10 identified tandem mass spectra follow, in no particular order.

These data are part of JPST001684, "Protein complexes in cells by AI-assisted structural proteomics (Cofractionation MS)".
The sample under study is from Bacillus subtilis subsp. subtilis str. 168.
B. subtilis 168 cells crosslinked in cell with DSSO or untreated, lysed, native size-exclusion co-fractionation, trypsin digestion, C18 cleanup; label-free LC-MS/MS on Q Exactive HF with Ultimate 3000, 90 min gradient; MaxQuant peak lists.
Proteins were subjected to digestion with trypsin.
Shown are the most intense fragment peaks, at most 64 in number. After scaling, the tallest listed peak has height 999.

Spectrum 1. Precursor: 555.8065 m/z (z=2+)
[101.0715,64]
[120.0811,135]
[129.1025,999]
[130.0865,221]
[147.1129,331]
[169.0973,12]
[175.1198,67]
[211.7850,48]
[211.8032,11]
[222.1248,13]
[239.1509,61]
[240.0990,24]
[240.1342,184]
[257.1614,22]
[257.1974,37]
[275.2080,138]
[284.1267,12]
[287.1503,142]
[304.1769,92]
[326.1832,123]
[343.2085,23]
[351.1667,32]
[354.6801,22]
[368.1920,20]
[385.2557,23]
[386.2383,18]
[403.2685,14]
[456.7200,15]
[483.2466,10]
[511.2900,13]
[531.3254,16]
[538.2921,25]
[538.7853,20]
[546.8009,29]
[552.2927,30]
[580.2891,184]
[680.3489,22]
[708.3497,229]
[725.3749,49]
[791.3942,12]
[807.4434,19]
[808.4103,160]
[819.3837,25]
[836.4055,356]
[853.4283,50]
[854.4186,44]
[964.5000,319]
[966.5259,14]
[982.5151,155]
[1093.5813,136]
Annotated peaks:
101.0715 imm. Q
120.0811 imm. F
129.1025 y(1)-H2O
130.0865 y(1)-NH3
147.1129 y(1)
257.1614 int QK
257.1974 y(2)-H2O
275.2080 y(2)
287.1503 b(2)-NH3
304.1769 b(2)
354.6801 b(5)²⁺
385.2557 y(3)-H2O
386.2383 y(3)-NH3
403.2685 y(3)
531.3254 y(4)
546.8009 precursor-H2O²⁺
552.2927 a(4)
580.2891 b(4)
680.3489 a(5)
708.3497 b(5)
807.4434 y(6)
808.4103 a(6)
819.3837 b(6)-NH3
836.4055 b(6)
964.5000 b(7)
Match: FRFEQQKK
Confidence in the match: high, 99%
Precursor mass error: +0.2 ppm | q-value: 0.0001 | Protein match: Translation initiation factor IF-3 (infC, P55872) | Residues the ladder does not order: F1-R2, F3-E4

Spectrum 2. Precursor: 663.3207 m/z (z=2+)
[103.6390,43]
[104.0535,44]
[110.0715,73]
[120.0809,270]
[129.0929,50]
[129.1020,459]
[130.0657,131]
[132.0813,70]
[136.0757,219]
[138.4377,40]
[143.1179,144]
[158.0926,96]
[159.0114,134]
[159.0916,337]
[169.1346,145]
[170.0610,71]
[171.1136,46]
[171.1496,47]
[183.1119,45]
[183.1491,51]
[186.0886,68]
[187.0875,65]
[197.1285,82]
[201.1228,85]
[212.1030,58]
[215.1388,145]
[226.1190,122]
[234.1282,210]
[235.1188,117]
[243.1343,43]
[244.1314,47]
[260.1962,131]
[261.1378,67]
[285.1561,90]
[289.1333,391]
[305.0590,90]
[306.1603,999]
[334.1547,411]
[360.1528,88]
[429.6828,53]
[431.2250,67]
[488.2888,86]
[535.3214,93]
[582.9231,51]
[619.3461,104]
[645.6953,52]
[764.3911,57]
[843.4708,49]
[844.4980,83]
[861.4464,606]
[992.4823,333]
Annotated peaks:
104.0535 imm. M
120.0809 imm. F
129.1020 y(1)-H2O
159.0916 imm. W
212.1030 int PN
260.1962 y(2)
306.1603 a(2)
334.1547 b(2)
431.2250 y(7)²⁺
535.3214 y(4)
764.3911 y(6)
861.4464 y(7)
992.4823 y(8)
Match: WFMPNDFQLK
Confidence in the match: high, 99%
Precursor mass error: -0.4 ppm | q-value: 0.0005 | Protein match: Uncharacterized protein YndB (yndB, O31806) | Residues the ladder does not order: W1-F2, N5-D6, F7-Q8, L9-K10

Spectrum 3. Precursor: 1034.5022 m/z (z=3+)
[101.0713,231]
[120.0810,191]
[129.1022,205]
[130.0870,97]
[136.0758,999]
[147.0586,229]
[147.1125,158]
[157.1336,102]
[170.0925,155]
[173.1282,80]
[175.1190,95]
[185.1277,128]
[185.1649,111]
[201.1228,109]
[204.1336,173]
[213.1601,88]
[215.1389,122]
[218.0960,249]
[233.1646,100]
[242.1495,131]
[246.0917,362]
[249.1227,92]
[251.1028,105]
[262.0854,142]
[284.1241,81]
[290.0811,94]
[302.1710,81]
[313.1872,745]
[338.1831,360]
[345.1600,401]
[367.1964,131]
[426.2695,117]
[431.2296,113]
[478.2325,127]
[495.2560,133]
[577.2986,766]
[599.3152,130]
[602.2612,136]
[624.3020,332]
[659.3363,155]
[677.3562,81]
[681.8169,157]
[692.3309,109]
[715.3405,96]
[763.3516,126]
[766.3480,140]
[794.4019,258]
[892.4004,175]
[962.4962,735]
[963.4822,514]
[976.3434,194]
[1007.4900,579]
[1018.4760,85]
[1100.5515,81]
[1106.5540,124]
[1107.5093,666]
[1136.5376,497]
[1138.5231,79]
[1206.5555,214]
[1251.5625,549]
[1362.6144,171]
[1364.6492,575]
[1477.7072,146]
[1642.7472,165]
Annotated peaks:
101.0713 imm. Q
120.0810 imm. F
129.1022 y(1)-H2O
130.0870 y(1)-NH3
136.0758 imm. Y
147.1125 y(1)
185.1649 int VI-CO
213.1601 int VI
218.0960 a(2)
242.1495 int AGI
246.0917 b(2)
262.0854 int DC[+71.0371]-CO
290.0811 int DC[+71.0371]
345.1600 b(3)
367.1964 y(3)
478.2325 y(4)-NH3
495.2560 y(4)
602.2612 b(5)
624.3020 y(5)
681.8169 b(11)²⁺
715.3405 b(6)
763.3516 b(12)²⁺
794.4019 y(7)
962.4962 y(9)
1100.5515 b(9)
1136.5376 y(10)
1251.5625 y(11)
1362.6144 b(11)
1364.6492 y(12)
1477.7072 y(13)
Match: NMVQELKQEFDYVIIDC[+71.0371]PAGIEQGYK
Confidence in the match: fairly high, 90%
Protein match: Septum site-determining protein MinD (minD, Q01464)

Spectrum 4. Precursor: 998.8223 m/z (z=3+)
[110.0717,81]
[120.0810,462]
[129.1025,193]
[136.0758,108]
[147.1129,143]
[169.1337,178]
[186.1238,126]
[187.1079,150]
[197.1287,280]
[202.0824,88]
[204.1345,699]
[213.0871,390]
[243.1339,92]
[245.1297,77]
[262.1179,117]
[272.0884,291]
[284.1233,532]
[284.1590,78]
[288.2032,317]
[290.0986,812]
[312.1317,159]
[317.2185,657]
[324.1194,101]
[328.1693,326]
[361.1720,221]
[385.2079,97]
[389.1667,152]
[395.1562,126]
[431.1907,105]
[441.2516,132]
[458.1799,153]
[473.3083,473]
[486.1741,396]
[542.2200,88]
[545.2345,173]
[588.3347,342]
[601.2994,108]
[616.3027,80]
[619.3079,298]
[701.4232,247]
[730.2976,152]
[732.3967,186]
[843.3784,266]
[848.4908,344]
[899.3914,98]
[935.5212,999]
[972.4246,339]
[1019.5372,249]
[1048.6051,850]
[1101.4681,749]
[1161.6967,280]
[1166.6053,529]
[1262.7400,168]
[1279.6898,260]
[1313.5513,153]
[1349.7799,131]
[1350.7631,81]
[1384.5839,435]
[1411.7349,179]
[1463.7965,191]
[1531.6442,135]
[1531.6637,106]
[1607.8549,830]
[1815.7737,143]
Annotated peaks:
110.0717 imm. H
120.0810 imm. F
129.1025 y(1)-H2O
147.1129 y(1)
186.1238 y(2)-H2O
187.1079 y(2)-NH3
202.0824 int NS
204.1345 y(2)
213.0871 int PD
243.1339 int LE
245.1297 int PF
262.1179 int FN
284.1233 int PDA
312.1317 b(3)
317.2185 y(3)
385.2079 int LDGV
431.1907 int PDAF
458.1799 a(4)
473.3083 y(5)
486.1741 b(4)
545.2345 int PDAFN
588.3347 y(6)
701.4232 y(7)
730.2976 b(6)
732.3967 y(14)²⁺
843.3784 b(7)
848.4908 y(8)
935.5212 y(9)
972.4246 b(8)
1048.6051 y(10)
1101.4681 b(9)
1161.6967 y(11)
1262.7400 y(12)
1313.5513 b(11)
1349.7799 y(13)
1384.5839 b(12)
1463.7965 y(14)
1531.6442 b(13)
1815.7737 b(16)-H2O
Match: SSHC[+71.0371]PFLEEPDAFNSTLLSFLDGVIGK
Confidence in the match: fairly high, 90%
Protein match: AB hydrolase superfamily protein YdjP (ydjP, O34592)

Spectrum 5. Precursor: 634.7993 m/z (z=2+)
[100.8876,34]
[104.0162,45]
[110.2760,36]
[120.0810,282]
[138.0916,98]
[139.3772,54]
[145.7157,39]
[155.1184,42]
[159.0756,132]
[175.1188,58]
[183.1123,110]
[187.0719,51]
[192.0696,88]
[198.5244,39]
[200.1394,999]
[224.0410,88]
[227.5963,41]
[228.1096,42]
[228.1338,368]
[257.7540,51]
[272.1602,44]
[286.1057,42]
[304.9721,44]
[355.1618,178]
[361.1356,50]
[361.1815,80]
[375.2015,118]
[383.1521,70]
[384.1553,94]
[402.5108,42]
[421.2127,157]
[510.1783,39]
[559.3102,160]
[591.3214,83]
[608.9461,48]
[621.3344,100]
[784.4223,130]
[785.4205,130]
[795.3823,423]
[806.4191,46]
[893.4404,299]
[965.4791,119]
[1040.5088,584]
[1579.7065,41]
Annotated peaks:
120.0810 imm. F
175.1188 y(1)
286.1057 b(3)-H2O
361.1356 b(4)
361.1815 y(3)
621.3344 y(5)
795.3823 y(6)
965.4791 y(8)
Match: DSTGIC[+71.0371]FIGER
Confidence in the match: fairly high, 90%
Protein match: tRNA-specific 2-thiouridylase MnmA (mnmA, O35020)

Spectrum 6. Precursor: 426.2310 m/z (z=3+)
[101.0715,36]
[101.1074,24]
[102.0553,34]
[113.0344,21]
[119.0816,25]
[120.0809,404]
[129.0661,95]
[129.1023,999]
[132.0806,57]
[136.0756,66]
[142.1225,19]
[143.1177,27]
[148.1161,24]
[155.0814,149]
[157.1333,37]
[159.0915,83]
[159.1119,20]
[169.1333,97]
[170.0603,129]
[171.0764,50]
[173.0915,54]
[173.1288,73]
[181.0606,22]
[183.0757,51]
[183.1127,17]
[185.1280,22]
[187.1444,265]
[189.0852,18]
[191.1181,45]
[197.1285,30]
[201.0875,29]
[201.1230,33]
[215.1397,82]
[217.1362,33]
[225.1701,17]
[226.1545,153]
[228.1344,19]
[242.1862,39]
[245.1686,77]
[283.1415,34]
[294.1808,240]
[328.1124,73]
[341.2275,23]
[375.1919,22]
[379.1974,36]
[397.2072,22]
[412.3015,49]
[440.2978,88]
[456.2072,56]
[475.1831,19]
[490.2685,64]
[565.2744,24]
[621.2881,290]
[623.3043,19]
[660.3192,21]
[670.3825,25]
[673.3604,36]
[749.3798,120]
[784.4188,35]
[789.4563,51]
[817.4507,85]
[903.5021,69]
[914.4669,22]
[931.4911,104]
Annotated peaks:
101.1074 imm. K
102.0553 a(1)
120.0809 imm. F
129.1023 y(1)-H2O
173.0915 a(2)
183.0757 b(2)-H2O
201.0875 b(2)
294.1808 y(2)
328.1124 int PDD
375.1919 y(6)²⁺
397.2072 b(4)-H2O
456.2072 int KPDD
475.1831 int PDDF
621.2881 y(5)
749.3798 y(6)
Match: EALTIKPDDFK
Confidence in the match: fairly high, 90%
Precursor mass error: +0.1 ppm | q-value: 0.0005 | Protein match: Bifunctional cytochrome P450/NADPH--P450 reductase 2 (cypB, O08336) | Residues the ladder does not order: E1-A2, L3-I5, P7-D9, F10-K11

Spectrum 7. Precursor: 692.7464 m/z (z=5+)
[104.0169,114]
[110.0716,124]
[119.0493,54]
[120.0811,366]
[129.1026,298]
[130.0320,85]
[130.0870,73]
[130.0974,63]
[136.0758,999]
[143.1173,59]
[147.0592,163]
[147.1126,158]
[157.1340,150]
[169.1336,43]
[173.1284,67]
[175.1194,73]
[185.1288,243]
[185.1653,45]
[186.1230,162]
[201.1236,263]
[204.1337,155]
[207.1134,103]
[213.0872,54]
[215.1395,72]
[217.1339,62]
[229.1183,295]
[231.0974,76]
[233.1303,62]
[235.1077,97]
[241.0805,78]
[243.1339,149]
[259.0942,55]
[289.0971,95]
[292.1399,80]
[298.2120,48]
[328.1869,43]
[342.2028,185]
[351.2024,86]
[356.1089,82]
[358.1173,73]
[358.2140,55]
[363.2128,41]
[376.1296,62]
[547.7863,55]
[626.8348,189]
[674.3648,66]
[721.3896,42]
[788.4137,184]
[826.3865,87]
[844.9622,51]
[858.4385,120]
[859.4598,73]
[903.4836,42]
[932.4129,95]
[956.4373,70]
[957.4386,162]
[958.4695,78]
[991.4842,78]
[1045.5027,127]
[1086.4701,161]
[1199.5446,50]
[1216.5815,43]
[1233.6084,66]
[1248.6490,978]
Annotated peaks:
110.0716 imm. H
120.0811 imm. F
129.1026 y(1)-H2O
130.0870 y(1)-NH3
136.0758 imm. Y
147.1126 y(1)
157.1340 int IA-CO
185.1288 int IA
186.1230 y(2)-H2O
201.1236 int ID-CO
204.1337 y(2)
229.1183 int ID
231.0974 a(2)
241.0805 b(2)-H2O
259.0942 b(2)
289.0971 int C[+71.0371]N
292.1399 int PGH
328.1869 int DIV
342.2028 int IDI
351.2024 y(3)
356.1089 b(3)-H2O
358.1173 int C[+71.0371]NS-H2O
358.2140 int PFI
376.1296 int C[+71.0371]NS
547.7863 y(9)²⁺
674.3648 y(12)²⁺
721.3896 y(6)
788.4137 y(14)²⁺
844.9622 y(15)²⁺
858.4385 y(7)
932.4129 b(8)-H2O
1045.5027 b(9)-H2O
1216.5815 b(11)-NH3
1233.6084 b(11)
1248.6490 y(11)
Match: EEDFGKPFIAVC[+71.0371]NSYIDIVPGHVHLQEFGK
Confidence in the match: fairly high, 90%
Protein match: Dihydroxy-acid dehydratase (ilvD, P51785)

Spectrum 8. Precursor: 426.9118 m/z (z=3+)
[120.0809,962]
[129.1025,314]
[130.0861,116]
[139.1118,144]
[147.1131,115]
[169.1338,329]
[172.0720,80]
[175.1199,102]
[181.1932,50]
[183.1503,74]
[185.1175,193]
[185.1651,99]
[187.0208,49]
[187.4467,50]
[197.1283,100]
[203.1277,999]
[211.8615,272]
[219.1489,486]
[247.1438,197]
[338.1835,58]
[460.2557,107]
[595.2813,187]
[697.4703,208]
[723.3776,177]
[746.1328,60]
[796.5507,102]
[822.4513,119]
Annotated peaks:
120.0809 imm. F
169.1338 int PV-CO
175.1199 y(1)
197.1283 int PV
219.1489 a(2)
247.1438 b(2)
338.1835 y(2)
460.2557 y(7)²⁺
595.2813 y(4)
723.3776 y(5)
822.4513 y(6)
Match: FVIPVKQEYR
Confidence in the match: high, 99%
Precursor mass error: +0.3 ppm | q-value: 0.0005 | Protein match: Putative endonuclease MutS2 (mutSB, P94545) | Residues the ladder does not order: F1-V2, Q7-E8

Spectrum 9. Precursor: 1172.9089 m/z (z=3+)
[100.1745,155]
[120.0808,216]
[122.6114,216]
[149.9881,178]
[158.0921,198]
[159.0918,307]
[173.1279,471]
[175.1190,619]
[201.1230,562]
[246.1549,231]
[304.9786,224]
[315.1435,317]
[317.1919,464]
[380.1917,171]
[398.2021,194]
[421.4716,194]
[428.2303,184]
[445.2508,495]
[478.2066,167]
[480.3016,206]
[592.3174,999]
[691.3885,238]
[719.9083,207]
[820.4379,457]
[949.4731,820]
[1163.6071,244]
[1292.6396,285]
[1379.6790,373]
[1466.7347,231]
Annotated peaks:
120.0808 imm. F
158.0921 y(1)-NH3
159.0918 imm. W
173.1279 a(2)
175.1190 y(1)
201.1230 b(2)
246.1549 y(2)
315.1435 int WQ
317.1919 y(3)
398.2021 b(5)-H2O
428.2303 y(4)-NH3
445.2508 y(4)
478.2066 int YWQ
592.3174 y(5)
691.3885 y(6)
820.4379 y(7)
949.4731 y(8)
1163.6071 y(10)
1292.6396 y(11)
1379.6790 y(12)
Match: SIAGSIDAPVAYWQITEFTSSETIEEVFQAAR
Confidence in the match: fairly high, 90%
Precursor mass error: -1.4 ppm | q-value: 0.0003 | Protein match: Uncharacterized ATPase YjoB (yjoB, O34703) | Residues the ladder does not order: S1-I2, A3-S20, T23-I24

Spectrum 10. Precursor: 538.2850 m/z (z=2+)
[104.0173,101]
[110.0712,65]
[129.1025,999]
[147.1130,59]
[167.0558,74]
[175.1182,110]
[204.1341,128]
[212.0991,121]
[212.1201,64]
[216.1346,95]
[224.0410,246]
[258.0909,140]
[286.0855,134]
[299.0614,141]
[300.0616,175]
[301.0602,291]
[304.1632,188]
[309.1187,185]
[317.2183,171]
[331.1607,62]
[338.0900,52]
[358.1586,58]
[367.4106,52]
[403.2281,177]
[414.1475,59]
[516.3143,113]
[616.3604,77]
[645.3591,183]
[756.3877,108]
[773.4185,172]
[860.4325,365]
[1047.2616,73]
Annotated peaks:
129.1025 y(1)-H2O
147.1130 y(1)
204.1341 y(2)
216.1346 b(2)
317.2183 y(3)
331.1607 b(3)
616.3604 y(6)
860.4325 y(8)
Match: SKDELGELGK
Confidence in the match: high, 99%
Precursor mass error: -0.2 ppm | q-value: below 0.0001 | Protein match: Methyl-accepting chemotaxis protein McpA (mcpA, P39214) | Residues the ladder does not order: S1-K2, L5-E7